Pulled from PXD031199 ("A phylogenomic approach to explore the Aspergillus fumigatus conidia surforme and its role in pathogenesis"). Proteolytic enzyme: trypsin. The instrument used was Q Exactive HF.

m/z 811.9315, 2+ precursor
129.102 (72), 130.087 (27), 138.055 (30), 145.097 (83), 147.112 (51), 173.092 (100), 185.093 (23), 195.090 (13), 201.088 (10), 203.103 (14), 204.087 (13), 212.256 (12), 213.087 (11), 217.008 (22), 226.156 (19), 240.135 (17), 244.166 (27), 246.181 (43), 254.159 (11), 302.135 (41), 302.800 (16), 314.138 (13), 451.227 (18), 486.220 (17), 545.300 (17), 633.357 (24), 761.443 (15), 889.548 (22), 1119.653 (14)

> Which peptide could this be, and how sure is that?
TAETTTEKKSNSVVK [confident, 99%]

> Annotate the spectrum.
129.102  y1-18
130.087  y1-17
145.097  a2
147.112  y1
173.092  b2
185.093  internal-TT-18
201.088  internal-AE
203.103  internal-TT
246.181  y2
302.135  b3
486.220  b5-18
633.357  y6
889.548  y8

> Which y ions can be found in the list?
y1, y2, y6 and y8.

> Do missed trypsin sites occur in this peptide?
2: after K8 and K9.

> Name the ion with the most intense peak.
The m/z 173.092 peak is b2, meaning the first 2 residues (TA), charge 1+.